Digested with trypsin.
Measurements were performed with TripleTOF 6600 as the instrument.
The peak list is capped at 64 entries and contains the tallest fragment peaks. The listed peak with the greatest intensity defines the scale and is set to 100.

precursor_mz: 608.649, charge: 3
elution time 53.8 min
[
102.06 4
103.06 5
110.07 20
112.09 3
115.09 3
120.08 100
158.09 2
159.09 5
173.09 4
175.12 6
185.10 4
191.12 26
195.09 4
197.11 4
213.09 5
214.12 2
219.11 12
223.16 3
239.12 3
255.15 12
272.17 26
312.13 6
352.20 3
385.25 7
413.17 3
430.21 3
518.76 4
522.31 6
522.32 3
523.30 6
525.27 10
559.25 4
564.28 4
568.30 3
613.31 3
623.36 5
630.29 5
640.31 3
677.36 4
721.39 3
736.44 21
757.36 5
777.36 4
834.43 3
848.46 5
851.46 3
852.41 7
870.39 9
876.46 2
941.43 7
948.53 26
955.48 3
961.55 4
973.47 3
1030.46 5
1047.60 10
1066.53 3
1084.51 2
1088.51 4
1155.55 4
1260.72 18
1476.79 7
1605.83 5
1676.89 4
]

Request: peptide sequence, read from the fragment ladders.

For the precursor at m/z 608.649 in charge state 3+, the neutral mass is 1822.925 Da.

The y series is read from the C-terminus and starts from water plus a proton (19.018):
y1 175.12: +156.10 = R
y2 272.17: +97.05 = P
y3 385.25: +113.08 = L/I
y4 522.32: +137.07 = H
y5 623.36: +101.04 = T
y6 736.44: +113.08 = L/I
y7 851.46: +115.02 = D
y8 948.53: +97.07 = P
y9 1047.60: +99.07 = V
y11 1260.72: +213.12 = maybe G + R, or N + V; order not shown
y13 1476.79: +216.07 = maybe D + T, or E + S; order not shown
y14 1605.83: +129.04 = E
Interval from the last y ion to the full peptide (MH+): 218.10 = maybe A + F; order not shown

With a proton (1.007) as the starting point, the b ladder from the N-terminus reads:
b2 219.11: +218.10 = maybe A + F; order not shown
b(n) 777.36: +558.25 = a gap, left open
b(n) 973.47: +196.11 = maybe P + V; order not shown
b(n) 1088.51: +115.04 = D

The steps fix <gap 218.10>E<gap 216.07><gap 213.12>VPDLTHLPR, where a mass stands for residues that they leave open. L stands for leucine or isoleucine, which have the same mass.

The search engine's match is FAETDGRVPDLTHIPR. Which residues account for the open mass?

- FA: calculated 218.106, observed 218.10
- TD: calculated 216.075, observed 216.07
- GR: calculated 213.123, observed 213.12
Whole peptide: calculated 1822.933 Da, measured 1822.925.

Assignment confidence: 99%
Assignments: 175.12 is y1; 272.17 is y2; 385.25 is y3; 522.32 is y4; 623.36 is y5; 736.44 is y6; 851.46 is y7; 948.53 is y8; 1047.60 is y9; 1260.72 is y11; 1476.79 is y13; 1605.83 is y14; 1676.89 is y15; 219.11 is b2; 777.36 is b7; 973.47 is b9; 1088.51 is b10; 158.09 is y1-NH3; 255.15 is y2-NH3; 834.43 is y7-NH3; 955.48 is b9-H2O; 191.12 is a2; 352.20 is LTH internal; 564.28 is PDLTH internal; 677.36 is PDLTHI internal; 102.06 is E immonium; 110.07 is H immonium; 112.09 is R-NH3 immonium; 120.08 is F immonium